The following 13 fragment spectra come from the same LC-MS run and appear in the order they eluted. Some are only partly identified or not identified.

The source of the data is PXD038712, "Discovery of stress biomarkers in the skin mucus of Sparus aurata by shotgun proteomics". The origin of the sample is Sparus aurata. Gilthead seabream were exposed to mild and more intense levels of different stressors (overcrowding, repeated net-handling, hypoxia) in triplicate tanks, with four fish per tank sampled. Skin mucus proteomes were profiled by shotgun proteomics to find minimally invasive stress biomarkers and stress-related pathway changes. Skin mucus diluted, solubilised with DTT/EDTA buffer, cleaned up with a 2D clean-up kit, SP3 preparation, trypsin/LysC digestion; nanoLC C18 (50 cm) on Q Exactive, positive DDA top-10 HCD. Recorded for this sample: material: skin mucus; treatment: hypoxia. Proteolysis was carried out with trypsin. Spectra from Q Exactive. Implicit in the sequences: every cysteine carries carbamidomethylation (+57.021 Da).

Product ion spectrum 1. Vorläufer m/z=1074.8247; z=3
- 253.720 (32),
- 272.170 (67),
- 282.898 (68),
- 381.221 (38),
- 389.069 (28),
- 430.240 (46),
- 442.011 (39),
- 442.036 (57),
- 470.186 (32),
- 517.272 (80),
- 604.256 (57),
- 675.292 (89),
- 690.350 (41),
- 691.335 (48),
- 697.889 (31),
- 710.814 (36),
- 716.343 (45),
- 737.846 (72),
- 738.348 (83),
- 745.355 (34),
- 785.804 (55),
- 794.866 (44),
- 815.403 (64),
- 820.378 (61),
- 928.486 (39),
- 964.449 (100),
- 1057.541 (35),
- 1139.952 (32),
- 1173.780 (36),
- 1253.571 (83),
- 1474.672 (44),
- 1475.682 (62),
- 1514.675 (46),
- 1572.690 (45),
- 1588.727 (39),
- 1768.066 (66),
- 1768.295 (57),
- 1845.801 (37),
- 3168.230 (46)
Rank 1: ETSSTETSQGQAAAAAAAGGPSGQ(+0.98)QRESSSSAPR at M+1
Conf.: 0.30
Other possibilities: ETSSTETSQGQAAAAAAAGGPSGQQ(+0.98)RESSSSAPR at M+1, 0.25
Peak identities for the leading candidate:
272.170 y2
430.240 y4
517.272 y5
691.335 y7
737.846 y14²⁺
738.348 y14²⁺ 13C
794.866 y16²⁺
820.378 y8
1474.672 y14
1475.682 y14 13C
1514.675 y15-NH3
1588.727 y16

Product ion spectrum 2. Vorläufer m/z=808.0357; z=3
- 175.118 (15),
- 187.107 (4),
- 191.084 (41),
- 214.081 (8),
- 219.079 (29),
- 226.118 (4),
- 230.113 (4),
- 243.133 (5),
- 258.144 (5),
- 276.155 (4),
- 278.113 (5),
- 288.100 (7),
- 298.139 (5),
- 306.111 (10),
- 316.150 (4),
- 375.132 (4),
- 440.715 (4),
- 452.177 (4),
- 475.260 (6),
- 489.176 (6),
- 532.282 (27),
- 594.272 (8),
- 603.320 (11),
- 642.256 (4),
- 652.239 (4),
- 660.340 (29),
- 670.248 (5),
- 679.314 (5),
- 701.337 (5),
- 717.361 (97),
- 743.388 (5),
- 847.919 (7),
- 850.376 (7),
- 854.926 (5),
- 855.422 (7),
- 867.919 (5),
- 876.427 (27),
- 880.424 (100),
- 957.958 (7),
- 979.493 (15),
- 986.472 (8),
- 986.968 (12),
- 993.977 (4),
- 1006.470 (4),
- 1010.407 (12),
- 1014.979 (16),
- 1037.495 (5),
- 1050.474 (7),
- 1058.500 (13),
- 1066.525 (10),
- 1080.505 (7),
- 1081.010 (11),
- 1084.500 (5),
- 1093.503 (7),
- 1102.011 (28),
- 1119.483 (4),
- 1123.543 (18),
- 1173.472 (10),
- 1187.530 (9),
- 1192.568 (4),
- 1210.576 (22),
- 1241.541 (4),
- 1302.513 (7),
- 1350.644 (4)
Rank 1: SMSSGGYGGGGRRSGSVYGGAGGSGVR at M+2
Conf.: 0.90
Mods: none | Explained intensity: 61% | Protein match: Keratin, type I cytoskeletal 13-like (LOC115575999, A0A671WEC4) | Location: 10-36
Peak identities:
175.118 y1
187.107 int(SV)
191.084 a2
219.079 b2
278.113 a3
288.100 b3-H2O
306.111 b3
375.132 b4-H2O
440.715 y10²⁺
475.260 y5
489.176 b6-H2O
532.282 y6
603.320 y7
642.256 a7
652.239 b7-H2O
660.340 y8
670.248 b7
717.361 y9
880.424 y10
979.493 y11
1066.525 y12
1123.543 y13
1192.568 y14-H2O
1210.576 y14

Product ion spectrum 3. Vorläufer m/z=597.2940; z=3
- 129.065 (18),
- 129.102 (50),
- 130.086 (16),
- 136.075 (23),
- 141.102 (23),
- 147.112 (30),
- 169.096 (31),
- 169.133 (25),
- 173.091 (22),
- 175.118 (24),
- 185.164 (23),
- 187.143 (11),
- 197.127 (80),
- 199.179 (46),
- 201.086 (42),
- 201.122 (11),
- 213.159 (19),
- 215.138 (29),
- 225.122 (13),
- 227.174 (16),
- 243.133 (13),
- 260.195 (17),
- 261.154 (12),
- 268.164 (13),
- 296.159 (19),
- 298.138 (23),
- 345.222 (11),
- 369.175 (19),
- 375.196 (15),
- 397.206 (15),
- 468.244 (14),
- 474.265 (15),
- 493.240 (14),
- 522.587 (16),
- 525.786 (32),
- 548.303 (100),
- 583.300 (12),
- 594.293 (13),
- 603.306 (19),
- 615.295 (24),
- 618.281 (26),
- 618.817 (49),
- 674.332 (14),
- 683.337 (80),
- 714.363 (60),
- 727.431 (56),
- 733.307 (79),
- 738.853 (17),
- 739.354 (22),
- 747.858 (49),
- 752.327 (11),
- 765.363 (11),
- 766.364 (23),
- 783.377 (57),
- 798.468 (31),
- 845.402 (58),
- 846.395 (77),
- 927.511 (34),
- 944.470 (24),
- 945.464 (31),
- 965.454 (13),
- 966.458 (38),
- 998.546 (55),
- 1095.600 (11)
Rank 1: KIEEDVMVLDDQNNK
Conf.: 0.90
Mods: none | Precursor error: +2.1 ppm | Explained intensity: 27%
Peak identities:
129.102 y1-H2O
130.086 y1-NH3
147.112 y1
261.154 y2
375.196 y3
615.295 b5
618.281 y5
714.363 b6
733.307 y6
765.363 b13²⁺
845.402 b7
846.395 y7
944.470 b8
945.464 y8

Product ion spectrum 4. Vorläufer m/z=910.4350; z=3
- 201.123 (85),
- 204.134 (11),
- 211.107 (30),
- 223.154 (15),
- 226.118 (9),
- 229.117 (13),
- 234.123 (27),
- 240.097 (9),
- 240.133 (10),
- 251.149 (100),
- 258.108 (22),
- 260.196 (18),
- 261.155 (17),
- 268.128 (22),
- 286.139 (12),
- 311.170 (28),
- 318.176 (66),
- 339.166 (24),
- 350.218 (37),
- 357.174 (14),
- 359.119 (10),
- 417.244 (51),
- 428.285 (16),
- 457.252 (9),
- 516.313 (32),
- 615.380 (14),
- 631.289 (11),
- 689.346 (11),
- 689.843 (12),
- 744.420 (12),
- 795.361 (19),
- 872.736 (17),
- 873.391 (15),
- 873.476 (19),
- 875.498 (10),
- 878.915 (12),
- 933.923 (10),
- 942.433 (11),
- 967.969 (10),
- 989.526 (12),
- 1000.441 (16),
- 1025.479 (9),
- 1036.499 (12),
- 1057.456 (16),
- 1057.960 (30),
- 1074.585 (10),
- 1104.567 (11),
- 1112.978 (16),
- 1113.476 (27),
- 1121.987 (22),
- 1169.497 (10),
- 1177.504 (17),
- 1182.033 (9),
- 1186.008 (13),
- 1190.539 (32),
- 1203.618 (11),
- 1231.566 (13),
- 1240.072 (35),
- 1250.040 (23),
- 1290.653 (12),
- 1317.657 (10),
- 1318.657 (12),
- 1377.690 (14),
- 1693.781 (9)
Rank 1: IHVSDQDLQNSN(+0.98)SSVDDSRLEELK
Conf.: 0.70
Other possibilities: IHVSDQDLQN(+0.98)SNSSVDDSRLEELK, 0.20
The peaks do not settle the modification site.
Protein match: E1 ubiquitin-activating enzyme (uba1, A0A671UQN0) | Location: 840-863
Peak identities for the leading candidate:
223.154 a2
251.149 b2
260.196 y2
350.218 b3
357.174 int(QDL)
359.119 int(DQD)
689.346 y12²⁺
689.843 y12²⁺ 13C
795.361 b7
872.736 y23³⁺
967.969 y17²⁺
989.526 y8
1025.479 y18²⁺
1036.499 b9
1182.033 y21-NH3²⁺
1190.539 y21²⁺
1203.618 y10
1231.566 y22-NH3²⁺
1240.072 y22²⁺
1290.653 y11
1377.690 y12
1693.781 y15

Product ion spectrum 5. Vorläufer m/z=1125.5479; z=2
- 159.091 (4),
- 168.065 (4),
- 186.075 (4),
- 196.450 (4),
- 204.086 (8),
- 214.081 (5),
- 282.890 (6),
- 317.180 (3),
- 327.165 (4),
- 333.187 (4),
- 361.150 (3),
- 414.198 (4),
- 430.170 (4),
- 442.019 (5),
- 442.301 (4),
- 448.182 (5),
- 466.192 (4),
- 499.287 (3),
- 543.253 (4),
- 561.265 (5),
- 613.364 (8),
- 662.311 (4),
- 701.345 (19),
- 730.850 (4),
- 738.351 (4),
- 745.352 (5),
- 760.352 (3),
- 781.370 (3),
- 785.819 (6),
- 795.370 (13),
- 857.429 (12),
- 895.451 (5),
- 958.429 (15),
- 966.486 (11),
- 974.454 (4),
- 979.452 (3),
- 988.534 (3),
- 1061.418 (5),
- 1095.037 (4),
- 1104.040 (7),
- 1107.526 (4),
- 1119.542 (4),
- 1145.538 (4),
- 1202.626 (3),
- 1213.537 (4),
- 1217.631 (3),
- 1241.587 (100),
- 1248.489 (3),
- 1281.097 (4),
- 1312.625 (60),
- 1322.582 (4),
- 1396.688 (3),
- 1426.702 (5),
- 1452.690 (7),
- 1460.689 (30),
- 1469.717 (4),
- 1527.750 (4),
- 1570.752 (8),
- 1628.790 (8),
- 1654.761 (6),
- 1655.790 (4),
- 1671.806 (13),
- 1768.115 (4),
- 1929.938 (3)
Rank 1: FSSGSITTR(+0.98)APSVYGGAGGYGTR
Conf.: 0.40
Peak identities:
333.187 y3
361.150 b4-H2O
448.182 b5-H2O
466.192 b5
561.265 b6-H2O
662.311 b7-H2O
738.351 y8
781.370 b8
795.370 y9
958.429 y10
979.452 b21-NH3²⁺
1241.587 y13
1312.625 y14
1452.690 y15-NH3
1469.717 y15
1570.752 y16
1654.761 y17-NH3
1671.806 y17

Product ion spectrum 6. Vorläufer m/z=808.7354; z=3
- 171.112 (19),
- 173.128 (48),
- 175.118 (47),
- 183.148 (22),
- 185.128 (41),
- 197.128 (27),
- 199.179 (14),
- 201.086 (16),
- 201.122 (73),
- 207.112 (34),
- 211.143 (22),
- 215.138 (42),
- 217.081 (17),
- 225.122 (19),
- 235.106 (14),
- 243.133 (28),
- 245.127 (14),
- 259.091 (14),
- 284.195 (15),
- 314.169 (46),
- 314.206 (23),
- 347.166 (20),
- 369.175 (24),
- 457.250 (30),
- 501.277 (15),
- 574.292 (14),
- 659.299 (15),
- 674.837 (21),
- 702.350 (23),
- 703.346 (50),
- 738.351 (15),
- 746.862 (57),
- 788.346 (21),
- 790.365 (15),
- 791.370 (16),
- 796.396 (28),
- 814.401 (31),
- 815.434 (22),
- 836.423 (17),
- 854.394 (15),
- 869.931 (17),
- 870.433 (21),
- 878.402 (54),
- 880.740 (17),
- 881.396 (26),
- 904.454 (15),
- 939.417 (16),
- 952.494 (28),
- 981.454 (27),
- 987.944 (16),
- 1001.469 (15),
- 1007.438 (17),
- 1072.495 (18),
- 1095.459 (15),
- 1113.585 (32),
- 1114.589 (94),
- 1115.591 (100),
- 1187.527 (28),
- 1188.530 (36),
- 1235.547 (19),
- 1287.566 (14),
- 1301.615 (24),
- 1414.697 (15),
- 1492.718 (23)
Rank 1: LAELEEFVSGPNNAHIQQVGDR at M+1
Conf.: 0.99
Mods: none | Explained intensity: 29% | Protein match: Clathrin heavy chain (CLTCL1, A0A671YFT7) | Location: 1183-1204
Peak identities:
175.118 y1
185.128 b2
314.169 b3
347.166 y3
574.292 y5
674.837 y12²⁺
702.350 y6
703.346 y13²⁺
738.351 y14-NH3²⁺
746.862 y14²⁺
796.396 y15²⁺
814.401 b7-H2O
815.434 y7
869.931 y16²⁺
870.433 y16²⁺ 13C
952.494 y8
1492.718 y14

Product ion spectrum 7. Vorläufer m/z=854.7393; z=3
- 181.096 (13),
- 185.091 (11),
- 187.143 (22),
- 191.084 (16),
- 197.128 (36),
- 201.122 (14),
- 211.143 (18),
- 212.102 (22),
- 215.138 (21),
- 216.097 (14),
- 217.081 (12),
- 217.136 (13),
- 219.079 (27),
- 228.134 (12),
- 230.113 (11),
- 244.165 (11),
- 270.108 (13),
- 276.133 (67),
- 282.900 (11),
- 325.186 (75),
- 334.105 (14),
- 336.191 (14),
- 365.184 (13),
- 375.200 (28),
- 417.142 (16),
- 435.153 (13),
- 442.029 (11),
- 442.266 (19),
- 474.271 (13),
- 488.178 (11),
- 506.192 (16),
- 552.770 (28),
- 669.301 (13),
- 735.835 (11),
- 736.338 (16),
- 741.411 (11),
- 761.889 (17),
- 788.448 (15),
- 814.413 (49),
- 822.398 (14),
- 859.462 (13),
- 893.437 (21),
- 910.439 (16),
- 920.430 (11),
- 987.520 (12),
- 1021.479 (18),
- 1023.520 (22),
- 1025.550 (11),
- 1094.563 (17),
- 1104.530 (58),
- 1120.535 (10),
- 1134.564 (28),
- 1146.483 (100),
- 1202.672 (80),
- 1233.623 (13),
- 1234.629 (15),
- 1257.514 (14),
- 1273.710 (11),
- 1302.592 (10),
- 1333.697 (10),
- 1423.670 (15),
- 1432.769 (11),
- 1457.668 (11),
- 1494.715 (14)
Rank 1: LMTGEHIGALAM(+15.99)SEPNAGSDVVSMK at M+1
Conf.: 0.85
Mods: oxidation on M12 | Explained intensity: 18% | Protein match: Isovaleryl-CoA dehydrogenase, mitochondrial (IVD, A0A671YL62) | Location: 149-173
Peak identities:
217.136 a2
365.184 y3
552.770 y11²⁺
669.301 b6
822.398 y8
893.437 y9
910.439 b9
1023.520 b10
1094.563 b11
1104.530 y11
1302.592 y13-H2O
1457.668 b14

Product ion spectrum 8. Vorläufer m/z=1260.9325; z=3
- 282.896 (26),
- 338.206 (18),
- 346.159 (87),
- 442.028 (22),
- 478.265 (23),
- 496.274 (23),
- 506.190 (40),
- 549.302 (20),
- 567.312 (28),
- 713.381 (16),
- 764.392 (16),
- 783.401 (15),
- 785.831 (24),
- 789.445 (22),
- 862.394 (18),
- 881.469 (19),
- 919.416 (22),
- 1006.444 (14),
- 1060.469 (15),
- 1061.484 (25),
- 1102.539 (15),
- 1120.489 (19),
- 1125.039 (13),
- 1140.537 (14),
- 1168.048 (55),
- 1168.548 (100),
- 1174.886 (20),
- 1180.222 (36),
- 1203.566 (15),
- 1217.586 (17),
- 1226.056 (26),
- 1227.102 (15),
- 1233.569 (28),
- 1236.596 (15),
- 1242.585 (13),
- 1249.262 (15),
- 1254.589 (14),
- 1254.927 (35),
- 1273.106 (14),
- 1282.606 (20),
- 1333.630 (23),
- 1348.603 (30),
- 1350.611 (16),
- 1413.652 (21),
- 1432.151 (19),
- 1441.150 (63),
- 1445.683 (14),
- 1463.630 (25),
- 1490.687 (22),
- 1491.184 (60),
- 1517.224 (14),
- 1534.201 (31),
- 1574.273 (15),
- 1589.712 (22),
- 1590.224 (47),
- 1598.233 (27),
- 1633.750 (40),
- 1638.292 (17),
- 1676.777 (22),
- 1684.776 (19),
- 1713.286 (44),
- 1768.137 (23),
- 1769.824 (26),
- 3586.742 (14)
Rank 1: EILGTAQSVGCTIDGRPPHDVIDDINSGKVECPTE at M+1
Conf.: 0.90
Mods: only the fixed ones | Explained intensity: 61% | Protein match: Large ribosomal subunit protein uL11 (RPL12, A0A671X112) | Location: 117-151
Peak identities:
338.206 b3-H2O
346.159 y3
496.274 b5-H2O
506.190 y4
567.312 b6-H2O
713.381 b7
862.394 y7
881.469 b9-H2O
919.416 y8
1006.444 y9
1061.484 y19²⁺
1102.539 b21²⁺
1120.489 y10
1168.048 y21²⁺
1168.548 y21²⁺ 13C
1217.586 b12
1233.569 y11
1254.589 prec-H2O³⁺
1254.927 prec-NH3³⁺
1273.106 y23-H2O²⁺
1348.603 y12
1432.151 y26-H2O²⁺
1441.150 y26²⁺
1445.683 b14
1463.630 y13
1490.687 y27²⁺
1491.184 y27²⁺ 13C
1534.201 y28²⁺
1589.712 y29-NH3²⁺
1590.224 y29-NH3²⁺ 13C
1598.233 y29²⁺
1633.750 y30²⁺

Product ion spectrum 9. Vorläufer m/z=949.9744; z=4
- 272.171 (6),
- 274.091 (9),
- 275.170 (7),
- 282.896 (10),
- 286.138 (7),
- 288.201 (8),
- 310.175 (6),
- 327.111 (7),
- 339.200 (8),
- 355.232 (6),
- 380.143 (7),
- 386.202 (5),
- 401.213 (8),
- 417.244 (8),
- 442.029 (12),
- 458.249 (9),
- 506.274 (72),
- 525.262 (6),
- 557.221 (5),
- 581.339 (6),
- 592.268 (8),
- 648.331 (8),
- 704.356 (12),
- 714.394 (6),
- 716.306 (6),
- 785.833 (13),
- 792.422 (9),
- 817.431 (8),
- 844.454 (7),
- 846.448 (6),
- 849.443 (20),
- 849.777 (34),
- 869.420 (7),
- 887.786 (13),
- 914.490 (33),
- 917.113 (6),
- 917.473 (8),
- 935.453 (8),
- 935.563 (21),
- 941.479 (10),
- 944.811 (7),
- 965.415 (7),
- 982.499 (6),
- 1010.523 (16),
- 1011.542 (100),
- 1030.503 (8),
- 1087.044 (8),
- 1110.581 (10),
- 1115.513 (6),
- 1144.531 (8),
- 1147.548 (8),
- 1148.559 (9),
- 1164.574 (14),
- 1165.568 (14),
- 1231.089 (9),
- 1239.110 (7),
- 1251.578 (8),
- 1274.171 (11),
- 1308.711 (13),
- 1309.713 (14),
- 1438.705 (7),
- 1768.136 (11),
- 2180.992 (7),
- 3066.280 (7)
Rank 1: LQLNKPQLPLGSSSDSDGSGSGTTCPSLPPLTADELR at M+1
Conf.: 0.90
Mods: only the fixed ones | Explained intensity: 41% | Protein match: Adenosine deaminase RNA specific (adar, A0A671WCS5) | Location: 824-860
Peak identities:
288.201 y2
339.200 b6-NH3²⁺
355.232 b3
417.244 y3
506.274 y9²⁺
704.356 y6
817.431 y7
914.490 y8
935.563 b8
1011.542 y9
1164.574 b24²⁺
1308.711 y12
1309.713 y12 13C

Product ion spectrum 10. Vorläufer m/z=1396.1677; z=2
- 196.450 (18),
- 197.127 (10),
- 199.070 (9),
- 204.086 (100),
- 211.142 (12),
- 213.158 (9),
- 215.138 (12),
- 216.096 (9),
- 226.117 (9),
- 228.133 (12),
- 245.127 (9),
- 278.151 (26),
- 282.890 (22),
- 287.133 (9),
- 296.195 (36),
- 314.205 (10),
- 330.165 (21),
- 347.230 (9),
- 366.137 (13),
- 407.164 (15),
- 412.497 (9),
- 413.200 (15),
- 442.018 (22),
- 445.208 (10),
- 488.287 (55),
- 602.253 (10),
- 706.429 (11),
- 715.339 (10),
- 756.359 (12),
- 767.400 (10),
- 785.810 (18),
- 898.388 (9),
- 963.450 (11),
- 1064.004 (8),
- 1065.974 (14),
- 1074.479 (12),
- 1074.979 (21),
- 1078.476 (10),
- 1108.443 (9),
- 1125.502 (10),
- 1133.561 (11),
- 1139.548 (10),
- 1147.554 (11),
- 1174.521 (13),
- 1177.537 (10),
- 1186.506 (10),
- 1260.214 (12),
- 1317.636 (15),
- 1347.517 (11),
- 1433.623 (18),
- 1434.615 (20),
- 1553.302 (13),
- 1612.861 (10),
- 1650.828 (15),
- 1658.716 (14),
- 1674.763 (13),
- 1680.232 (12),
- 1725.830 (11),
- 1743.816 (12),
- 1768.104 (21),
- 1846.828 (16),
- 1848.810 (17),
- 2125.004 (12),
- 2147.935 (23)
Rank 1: LTVIDTPGFGDQINNENCWQPIMK at M+1
Conf.: 0.90
Mods: only the fixed ones | Explained intensity: 31% | Protein match: Septin 9a (SEPTIN9, A0A671XAH9) | Location: 418-441
Peak identities:
197.127 b2-H2O
215.138 b2
278.151 y2
296.195 b3-H2O
314.205 b3
330.165 int(IDT)
488.287 y4
602.253 int(PGFGDQ)
1065.974 y18-NH3²⁺
1074.479 y18²⁺
1074.979 y18²⁺ 13C
1433.623 y11
1434.615 y11 13C
1674.763 y13
2147.935 y18

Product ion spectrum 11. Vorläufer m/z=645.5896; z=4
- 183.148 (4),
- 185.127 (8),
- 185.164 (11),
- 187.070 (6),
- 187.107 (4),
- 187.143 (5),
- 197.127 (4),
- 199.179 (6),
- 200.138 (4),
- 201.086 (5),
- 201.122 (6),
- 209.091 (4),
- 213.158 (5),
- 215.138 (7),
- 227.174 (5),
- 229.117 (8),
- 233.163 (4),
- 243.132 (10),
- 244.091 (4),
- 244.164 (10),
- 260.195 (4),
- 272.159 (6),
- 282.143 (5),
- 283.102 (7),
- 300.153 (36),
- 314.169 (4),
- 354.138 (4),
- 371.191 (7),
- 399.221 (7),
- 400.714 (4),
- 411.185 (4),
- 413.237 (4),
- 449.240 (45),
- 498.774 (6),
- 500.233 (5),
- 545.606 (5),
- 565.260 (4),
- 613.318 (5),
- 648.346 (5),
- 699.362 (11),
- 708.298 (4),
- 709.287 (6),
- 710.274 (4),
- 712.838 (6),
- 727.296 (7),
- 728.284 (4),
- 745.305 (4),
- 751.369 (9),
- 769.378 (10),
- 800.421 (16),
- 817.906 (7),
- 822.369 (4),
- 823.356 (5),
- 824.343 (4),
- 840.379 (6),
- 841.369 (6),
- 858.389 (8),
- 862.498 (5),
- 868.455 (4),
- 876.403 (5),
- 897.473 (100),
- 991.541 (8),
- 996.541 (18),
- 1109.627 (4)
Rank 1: EGNANGTTLLEALDAIVPPSRPTDK
Conf.: 0.90
Mods: none | Precursor error: +2.1 ppm | Explained intensity: 71%
Peak identities:
185.127 int(AL)
185.164 int(IV-CO)
187.070 b2
187.143 int(TL-CO)
197.127 int(VP)
199.179 int(LL-CO)
201.086 int(EA)
201.122 int(LD-CO)
213.158 int(IV)
215.138 int(TL)
227.174 int(LL)
229.117 int(LD)
243.132 int(LE)
282.143 int(PPS)
283.102 b3-H2O
300.153 int(ALD)
314.169 int(LEA)
354.138 b4-H2O
371.191 int(ALDA)
399.221 int(DAIV)
400.714 y7²⁺
413.237 int(LDAI)
449.240 y8²⁺
498.774 y9²⁺
648.346 y12²⁺
727.296 b8-H2O
728.284 b8-NH3
745.305 b8
800.421 y7
840.379 b9-H2O
841.369 b9-NH3
858.389 b9
897.473 y8
996.541 y9
1109.627 y10

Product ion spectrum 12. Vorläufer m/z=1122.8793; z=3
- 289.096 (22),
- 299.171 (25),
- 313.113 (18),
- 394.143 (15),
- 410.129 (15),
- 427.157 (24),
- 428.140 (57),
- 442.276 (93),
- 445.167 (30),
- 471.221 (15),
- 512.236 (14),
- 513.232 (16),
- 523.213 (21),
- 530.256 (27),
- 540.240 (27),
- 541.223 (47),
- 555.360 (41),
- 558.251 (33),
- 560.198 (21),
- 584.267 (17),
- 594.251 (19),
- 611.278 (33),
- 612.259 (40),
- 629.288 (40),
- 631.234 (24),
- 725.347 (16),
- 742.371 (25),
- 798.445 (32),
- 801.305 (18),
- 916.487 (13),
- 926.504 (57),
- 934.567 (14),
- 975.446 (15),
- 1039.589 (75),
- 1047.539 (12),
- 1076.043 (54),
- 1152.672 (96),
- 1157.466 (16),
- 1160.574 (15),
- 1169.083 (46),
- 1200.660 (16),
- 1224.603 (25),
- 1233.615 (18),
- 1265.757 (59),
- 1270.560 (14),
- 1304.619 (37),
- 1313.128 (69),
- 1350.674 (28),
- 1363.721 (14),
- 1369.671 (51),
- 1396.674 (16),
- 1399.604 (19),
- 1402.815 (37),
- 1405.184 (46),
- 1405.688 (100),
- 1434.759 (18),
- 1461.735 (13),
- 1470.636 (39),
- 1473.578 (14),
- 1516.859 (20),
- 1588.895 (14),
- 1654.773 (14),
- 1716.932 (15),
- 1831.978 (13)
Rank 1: SN(+0.98)GANLAICQWGFDDEANHLLLQNELPAVR
Conf.: 0.98
Mods: deamidation on N2 | Precursor error: +1.8 ppm | Explained intensity: 77% | Protein match: T-complex protein 1 subunit epsilon (CCT5, A0A671XH78) | Location: 294-323
Peak identities:
289.096 int(CQ)
299.171 int(ANL)
313.113 b4-H2O
427.157 b5-H2O
428.140 b5-NH3
442.276 y4
445.167 b5
530.256 a6
540.240 b6-H2O
541.223 b6-NH3
555.360 y5
558.251 b6
611.278 b7-H2O
612.259 b7-NH3
629.288 b7
725.347 b8-NH3
742.371 b8
798.445 y7
916.487 y16²⁺
926.504 y8
1039.589 y9
1047.539 y18²⁺
1076.043 y19²⁺
1152.672 y10
1160.574 y20-NH3²⁺
1169.083 y20²⁺
1224.603 y21-NH3²⁺
1265.757 y11
1304.619 y22-NH3²⁺
1313.128 y22²⁺
1369.671 y23²⁺
1396.674 y24-NH3²⁺
1402.815 y12
1405.184 y24²⁺
1405.688 y24²⁺ 13C
1461.735 y25²⁺
1516.859 y13
1716.932 y15
1831.978 y16

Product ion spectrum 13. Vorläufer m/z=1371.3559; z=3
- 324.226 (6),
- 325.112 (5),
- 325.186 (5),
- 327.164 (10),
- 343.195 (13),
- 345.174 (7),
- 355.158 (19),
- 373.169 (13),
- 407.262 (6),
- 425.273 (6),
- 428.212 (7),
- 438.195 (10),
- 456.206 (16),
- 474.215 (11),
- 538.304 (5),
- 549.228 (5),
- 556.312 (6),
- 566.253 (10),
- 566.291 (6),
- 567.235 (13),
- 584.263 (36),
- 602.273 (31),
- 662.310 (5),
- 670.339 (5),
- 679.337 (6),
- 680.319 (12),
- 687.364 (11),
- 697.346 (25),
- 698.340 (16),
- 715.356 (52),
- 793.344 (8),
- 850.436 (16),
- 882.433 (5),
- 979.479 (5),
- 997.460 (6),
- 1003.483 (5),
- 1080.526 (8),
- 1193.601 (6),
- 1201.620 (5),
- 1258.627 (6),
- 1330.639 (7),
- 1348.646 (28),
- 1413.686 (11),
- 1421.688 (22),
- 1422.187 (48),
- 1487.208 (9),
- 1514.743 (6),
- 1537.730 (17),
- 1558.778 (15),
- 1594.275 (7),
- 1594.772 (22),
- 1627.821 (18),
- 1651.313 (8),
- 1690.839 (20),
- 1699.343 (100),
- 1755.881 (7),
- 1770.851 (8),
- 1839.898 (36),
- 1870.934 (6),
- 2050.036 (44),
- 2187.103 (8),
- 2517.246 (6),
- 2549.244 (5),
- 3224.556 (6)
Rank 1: N(+0.98)GSITQIPILTMPNDDITHPIPDLTGYITEGQVYIDR
Conf.: 0.99
Mods: deamidation on N1 | Precursor error: -0.0 ppm | Explained intensity: 77% | Protein match: Vacuolar proton pump subunit B (atp6v1ba, A0A671UUQ6) | Location: 336-372
Peak identities:
324.226 int(IPI)
325.186 int(ITQ-H2O)
343.195 int(ITQ)
345.174 a4
355.158 b4-H2O
373.169 b4
425.273 int(PILT)
456.206 b5-H2O
474.215 b5
556.312 int(PILTM)
566.291 y4
584.263 b6-H2O
602.273 b6
687.364 a7
697.346 b7-H2O
715.356 b7
850.436 y7
979.479 y8
1080.526 y9
1193.601 y10
1258.627 y22²⁺
1413.686 y12
1421.688 y25²⁺
1422.187 y25²⁺ 13C
1487.208 y26²⁺
1514.743 y13
1537.730 y27²⁺
1558.778 b29-NH3²⁺
1594.275 y28²⁺
1594.772 y28²⁺ 13C
1627.821 y14
1651.313 b31-H2O²⁺
1690.839 y30-NH3²⁺
1699.343 y30²⁺
1755.881 y31²⁺
1839.898 y16
2050.036 y18
2187.103 y19